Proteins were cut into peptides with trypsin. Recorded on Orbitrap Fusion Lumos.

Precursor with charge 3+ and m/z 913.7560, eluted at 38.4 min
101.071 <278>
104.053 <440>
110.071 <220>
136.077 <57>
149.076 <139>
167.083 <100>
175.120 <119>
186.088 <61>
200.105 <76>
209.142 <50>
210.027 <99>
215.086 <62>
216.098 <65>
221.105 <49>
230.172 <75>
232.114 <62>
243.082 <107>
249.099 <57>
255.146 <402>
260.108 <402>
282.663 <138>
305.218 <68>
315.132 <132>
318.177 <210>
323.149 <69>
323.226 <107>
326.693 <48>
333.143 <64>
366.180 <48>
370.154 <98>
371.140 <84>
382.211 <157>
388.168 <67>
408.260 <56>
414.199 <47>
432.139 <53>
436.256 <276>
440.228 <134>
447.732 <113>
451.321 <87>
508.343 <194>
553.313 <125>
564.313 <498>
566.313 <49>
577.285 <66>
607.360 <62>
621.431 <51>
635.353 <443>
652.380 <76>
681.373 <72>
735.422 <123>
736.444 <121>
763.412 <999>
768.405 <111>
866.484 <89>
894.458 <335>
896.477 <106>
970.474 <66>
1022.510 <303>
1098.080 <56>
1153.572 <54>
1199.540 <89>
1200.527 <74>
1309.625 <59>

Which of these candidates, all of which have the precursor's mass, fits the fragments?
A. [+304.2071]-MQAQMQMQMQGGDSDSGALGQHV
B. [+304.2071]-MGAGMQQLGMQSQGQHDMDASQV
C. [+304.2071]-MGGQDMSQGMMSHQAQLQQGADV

Pick A, [+304.2071]-MQAQMQMQMQGGDSDSGALGQHV.

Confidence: 99%
Ion assignments: 255.146 = y2; 440.228 = y4; 553.313 = y5; 681.373 = y7; 768.405 = y8; 970.474 = y10; 1199.540 = y13; 436.256 = b1; 564.313 = b2; 635.353 = b3; 763.412 = b4; 894.458 = b5; 1022.510 = b6; 1153.572 = b7; 366.180 = y3-NH3; 408.260 = a1; 607.360 = a3; 735.422 = a4; 186.088 = internal QG; 200.105 = internal QA; 216.098 = internal SGA; 232.114 = internal QM-CO; 260.108 = internal QM; 323.149 = internal GQH; 388.168 = internal QMQ; 101.071 = imm(Q); 104.053 = imm(M); 110.071 = imm(H); 305.218 = tag ion